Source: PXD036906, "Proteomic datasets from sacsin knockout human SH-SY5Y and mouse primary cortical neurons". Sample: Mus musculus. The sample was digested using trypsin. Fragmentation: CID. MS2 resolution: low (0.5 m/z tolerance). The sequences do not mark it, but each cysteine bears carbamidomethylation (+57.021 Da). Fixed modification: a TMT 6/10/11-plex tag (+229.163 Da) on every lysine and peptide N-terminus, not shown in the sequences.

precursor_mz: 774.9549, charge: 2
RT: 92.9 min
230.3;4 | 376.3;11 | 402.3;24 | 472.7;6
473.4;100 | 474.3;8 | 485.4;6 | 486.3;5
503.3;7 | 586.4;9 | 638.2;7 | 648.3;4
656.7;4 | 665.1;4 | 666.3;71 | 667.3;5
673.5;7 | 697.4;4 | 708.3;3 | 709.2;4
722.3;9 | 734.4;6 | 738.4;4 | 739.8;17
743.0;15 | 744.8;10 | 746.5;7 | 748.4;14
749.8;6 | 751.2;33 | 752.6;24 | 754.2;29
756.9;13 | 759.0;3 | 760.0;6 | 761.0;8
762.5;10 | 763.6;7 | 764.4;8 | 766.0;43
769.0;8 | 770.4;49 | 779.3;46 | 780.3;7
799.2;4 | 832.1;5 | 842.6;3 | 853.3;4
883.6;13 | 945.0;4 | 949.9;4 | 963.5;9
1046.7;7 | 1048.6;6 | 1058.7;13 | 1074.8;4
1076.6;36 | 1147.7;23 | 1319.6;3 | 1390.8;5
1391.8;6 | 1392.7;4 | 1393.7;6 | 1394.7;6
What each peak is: {"376.3": "y(1)", "473.4": "y(2)", "586.4": "y(3)", "673.5": "y(4)", "770.4": "y(5)", "883.6": "y(6)", "1046.7": "y(7)", "1147.7": "y(8)", "402.3": "b(2)", "503.3": "b(3)", "666.3": "b(4)", "779.3": "b(5)", "963.5": "b(7)", "1076.6": "b(8)", "485.4": "b(3)-H2O", "648.3": "b(4)-H2O", "1058.7": "b(8)-H2O", "1048.6": "a(8)", "766.0": "parent-H2O 2+", "474.3": "y(2) isotope", "667.3": "b(4) isotope", "780.3": "b(5) isotope"}
Proposed sequence: GDTYIPSLPK, probability 99%
Chemical formula: C66[13C]8H119N13[15N]2O20
Mass error: -0.8 ppm
Share of listed intensity explained: 60%
Source protein: Ectopic P granules protein 5 homolog (Epg5, Q80TA9)
Position in protein: 1412-1421
Organism: Mus musculus